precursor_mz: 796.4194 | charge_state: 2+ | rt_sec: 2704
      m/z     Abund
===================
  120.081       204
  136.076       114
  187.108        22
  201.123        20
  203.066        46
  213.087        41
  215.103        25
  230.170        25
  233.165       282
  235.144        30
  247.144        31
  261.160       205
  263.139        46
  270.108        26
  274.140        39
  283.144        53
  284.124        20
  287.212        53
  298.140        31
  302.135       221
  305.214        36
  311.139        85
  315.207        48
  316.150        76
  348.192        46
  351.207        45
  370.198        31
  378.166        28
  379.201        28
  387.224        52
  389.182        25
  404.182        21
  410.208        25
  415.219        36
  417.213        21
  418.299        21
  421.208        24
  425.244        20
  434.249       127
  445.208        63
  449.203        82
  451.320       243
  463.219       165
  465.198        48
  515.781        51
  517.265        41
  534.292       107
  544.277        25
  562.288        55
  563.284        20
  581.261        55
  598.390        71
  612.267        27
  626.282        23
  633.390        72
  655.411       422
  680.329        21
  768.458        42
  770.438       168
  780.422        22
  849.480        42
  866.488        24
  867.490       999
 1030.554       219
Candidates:
  FLSDVYPDGFK[+304.2071]: 99%
Modifications: a TMTpro tag on K11 | Chemical formula: C70[13C]7H111N13[15N]2O21 | Precursor mass error: -0.8 ppm | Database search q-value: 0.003 | Species: Mus musculus | Order taken from the database: F1-L2
Peak assignments: imm F at 120.081, imm Y at 136.076, internal-DV-CO at 187.108, internal-LS at 201.123, internal-SD at 203.066, internal-PD at 213.087, internal-DV at 215.103, a2+ at 233.165, internal-VY-CO at 235.144, b2+ at 261.160, internal-VY at 263.139, internal-PDG at 270.108, internal-SDV-H2O at 284.124, internal-LSD-H2O at 298.140, internal-SDV at 302.135, tag ion at 305.214, internal-LSD at 316.150, b3+ at 348.192, internal-DVY at 378.166, internal-LSDV at 415.219, y5-H2O++ at 425.244, y5++ at 434.249, b4-H2O+ at 445.208, y1+ at 451.320, b4+ at 463.219, internal-SDVY at 465.198, y6++ at 515.781, a5+ at 534.292, b5-H2O+ at 544.277, b5+ at 562.288, y2+ at 598.390, y3+ at 655.411, y4+ at 770.438, y5-H2O+ at 849.480, y5+ at 867.490, y6+ at 1030.554

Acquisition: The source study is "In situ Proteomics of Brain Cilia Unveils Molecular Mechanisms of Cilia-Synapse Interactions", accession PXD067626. The material is from Mus musculus. Recorded for this sample: extract: streptavidin-enriched biotinylated proteins; fraction: fraction 5. Digestion of the proteins employed trypsin. The peptide ions were fragmented by HCD.